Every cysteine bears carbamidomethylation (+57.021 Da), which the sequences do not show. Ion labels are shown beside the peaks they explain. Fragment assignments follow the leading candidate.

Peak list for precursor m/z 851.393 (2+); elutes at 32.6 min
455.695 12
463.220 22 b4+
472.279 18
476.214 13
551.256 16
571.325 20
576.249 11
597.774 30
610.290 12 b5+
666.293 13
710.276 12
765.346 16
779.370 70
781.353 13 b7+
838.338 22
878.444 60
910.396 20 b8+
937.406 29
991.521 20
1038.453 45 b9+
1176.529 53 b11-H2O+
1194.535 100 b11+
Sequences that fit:
1) TVFDFGNEQVGFAEAA (fairly confident)
Formula: C77H108N18O26 | Calculated mass: 1700.7682 Da | Matched intensity: 43% | Bonds covered: 6 of 15 | Stretches of unproven order: T1-D4, G6-N7, V10-G11, F12-A16

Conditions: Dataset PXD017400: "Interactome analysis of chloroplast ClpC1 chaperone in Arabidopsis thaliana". Organism: Arabidopsis thaliana. The proteins were cleaved with trypsin. Spectrometer: Q Exactive.